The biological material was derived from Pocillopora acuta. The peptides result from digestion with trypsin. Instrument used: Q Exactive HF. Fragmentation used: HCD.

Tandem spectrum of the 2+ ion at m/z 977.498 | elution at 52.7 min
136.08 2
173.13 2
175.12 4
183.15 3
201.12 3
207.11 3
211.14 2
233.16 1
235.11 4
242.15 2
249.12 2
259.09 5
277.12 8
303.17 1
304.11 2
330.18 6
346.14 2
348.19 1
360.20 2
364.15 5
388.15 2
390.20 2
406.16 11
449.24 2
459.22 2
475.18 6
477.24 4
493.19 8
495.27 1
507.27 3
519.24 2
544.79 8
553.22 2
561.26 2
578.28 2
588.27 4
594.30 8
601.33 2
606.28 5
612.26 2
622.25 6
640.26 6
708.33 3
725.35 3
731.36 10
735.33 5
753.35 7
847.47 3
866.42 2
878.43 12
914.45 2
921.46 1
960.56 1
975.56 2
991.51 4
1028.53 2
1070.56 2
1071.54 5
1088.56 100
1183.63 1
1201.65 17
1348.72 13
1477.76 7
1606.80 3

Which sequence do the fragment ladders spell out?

The precursor ion (m/z 977.498, charge 2+) has a neutral mass of 1952.981 Da.

y fragments, read from the C-terminus, starting with one water and one proton (19.018):
y1 175.12: +156.10 = R
y2 303.17: +128.05 = Q
y3 360.20: +57.03 = G
y4 507.27: +147.07 = F
y5 594.30: +87.03 = S
y6 731.36: +137.06 = H
y7 878.43: +147.07 = F
y8 991.51: +113.08 = L/I
y9 1088.56: +97.05 = P
y10 1201.65: +113.09 = L/I
y11 1348.72: +147.07 = F
y12 1477.76: +129.04 = E
y13 1606.80: +129.04 = E
Intact peptide (MH+) less the final y ion: 347.19 = a stretch of undetermined residues

From the N-terminus, the b series, with one proton (1.007) as its origin:
b2 201.12: +200.11 = a gap consistent with L/I + S, or T + V
b3 348.19: +147.07 = F
b4 477.24: +129.05 = E
b5 606.28: +129.04 = E
b6 753.35: +147.07 = F

Result: <200.11>FEEFLPLFHSFGQR, incomplete where a mass is shown. L stands for leucine or isoleucine, which have the same mass.

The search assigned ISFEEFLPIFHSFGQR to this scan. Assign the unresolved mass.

IS weighs 200.116, for the gap of 200.11.
Peptide mass: 1952.978 Da (calculated).

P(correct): 0.99
Fragment ions: a2 173.13, y1 175.12, internal LP-CO 183.15, b2 201.12, internal SF-CO 207.11, internal LP 211.14, internal SF 235.11, internal FE-CO 249.12, internal EE 259.09, internal FE 277.12, y2 303.17, b3-H2O 330.18, internal SFE-H2O 346.14, b3 348.19, y3 360.20, internal SFE 364.15, internal FEE-H2O 388.15, internal EFL 390.20, internal FEE 406.16, a4 449.24, b4-H2O 459.22, b4 477.24, internal SFEE 493.19, internal PIFH 495.27, y4 507.27, internal EEFL 519.24, y9++ 544.79, a5 578.28, b5-H2O 588.27, y5 594.30, y10++ 601.33, b5 606.28, a6 725.35, y6 731.36, b6-H2O 735.33, b6 753.35, y7 878.43, y8 991.51, y9-H2O 1070.56, y9-NH3 1071.54, y9 1088.56, y10-H2O 1183.63, y10 1201.65, y11 1348.72, y12 1477.76, y13 1606.80